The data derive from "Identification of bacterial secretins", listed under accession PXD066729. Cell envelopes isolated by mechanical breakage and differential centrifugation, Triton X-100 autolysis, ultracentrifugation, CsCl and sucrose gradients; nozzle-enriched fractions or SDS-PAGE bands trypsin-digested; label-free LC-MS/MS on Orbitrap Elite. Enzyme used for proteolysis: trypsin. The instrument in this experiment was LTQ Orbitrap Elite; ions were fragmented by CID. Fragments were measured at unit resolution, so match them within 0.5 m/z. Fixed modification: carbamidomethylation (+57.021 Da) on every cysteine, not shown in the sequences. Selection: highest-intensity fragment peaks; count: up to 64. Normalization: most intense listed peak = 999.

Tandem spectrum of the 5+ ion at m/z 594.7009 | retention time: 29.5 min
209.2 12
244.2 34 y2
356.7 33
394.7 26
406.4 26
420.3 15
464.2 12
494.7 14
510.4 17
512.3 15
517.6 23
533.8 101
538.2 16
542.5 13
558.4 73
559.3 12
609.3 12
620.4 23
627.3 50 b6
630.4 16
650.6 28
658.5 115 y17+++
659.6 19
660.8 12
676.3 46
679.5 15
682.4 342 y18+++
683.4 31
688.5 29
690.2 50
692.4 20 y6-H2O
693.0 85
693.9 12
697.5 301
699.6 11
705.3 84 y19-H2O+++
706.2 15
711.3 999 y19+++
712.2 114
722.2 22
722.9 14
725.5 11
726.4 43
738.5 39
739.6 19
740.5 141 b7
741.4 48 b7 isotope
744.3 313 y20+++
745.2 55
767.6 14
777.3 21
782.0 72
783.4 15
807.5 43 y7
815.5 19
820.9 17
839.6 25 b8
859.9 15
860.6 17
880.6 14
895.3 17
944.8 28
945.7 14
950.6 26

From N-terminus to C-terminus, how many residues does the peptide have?
27 residues in total.

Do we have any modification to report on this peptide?
Yes - oxidation on M12.

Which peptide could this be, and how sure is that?
AIAHSFLVSADM[Oxidation]AHAIHPNYPSLHEPK
Assignment confidence: confident, 98%
Other candidates: none

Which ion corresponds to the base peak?
The peak at m/z 711.3 is y19+++: the last 19 residues (SADMAHAIHPNYPSLHEPK), charge 3+.

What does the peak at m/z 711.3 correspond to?
Identity of m/z 711.3: y19+++ - the last 19 residues (SADMAHAIHPNYPSLHEPK), charge 3+.

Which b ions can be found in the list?
b6, b7 and b8.